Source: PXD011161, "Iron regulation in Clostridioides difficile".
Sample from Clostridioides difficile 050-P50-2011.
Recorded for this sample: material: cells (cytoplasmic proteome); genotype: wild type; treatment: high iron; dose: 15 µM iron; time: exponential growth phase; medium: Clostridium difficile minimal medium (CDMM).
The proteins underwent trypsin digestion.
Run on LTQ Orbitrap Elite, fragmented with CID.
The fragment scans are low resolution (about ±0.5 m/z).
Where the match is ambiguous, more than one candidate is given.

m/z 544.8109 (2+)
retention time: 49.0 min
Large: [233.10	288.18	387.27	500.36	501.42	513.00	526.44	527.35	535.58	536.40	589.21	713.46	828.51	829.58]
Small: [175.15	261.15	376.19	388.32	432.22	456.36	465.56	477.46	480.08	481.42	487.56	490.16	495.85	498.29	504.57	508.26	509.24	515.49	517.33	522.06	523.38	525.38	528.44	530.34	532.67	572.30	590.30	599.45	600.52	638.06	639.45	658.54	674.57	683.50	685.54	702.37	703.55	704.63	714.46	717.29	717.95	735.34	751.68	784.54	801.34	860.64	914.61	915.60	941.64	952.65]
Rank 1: M[Oxidation]IDNVIVIR - confident, 99%
Precursor error: +1.2 ppm
Matched intensity: 54%
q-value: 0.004
Peptide ends: one end was not made by the enzyme
Annotation: 175.15 [y1+]; 233.10 [a2+]; 261.15 [b2+]; 288.18 [y2+]; 376.19 [b3+]; 387.27 [y3+]; 388.32 [y3+ iso1]; 490.16 [b4+]; 500.36 [y4+]; 501.42 [y4+ iso1]; 535.58 [parent-H2O++]; 572.30 [b5-NH3+]; 589.21 [b5+]; 590.30 [b5+ iso1]; 599.45 [y5+]; 600.52 [y5+ iso1]; 702.37 [b6+]; 713.46 [y6+]; 714.46 [y6+ iso1]; 801.34 [b7+]; 828.51 [y7+]; 829.58 [y7+ iso1]; 914.61 [b8+]; 915.60 [b8+ iso1]; 941.64 [y8+]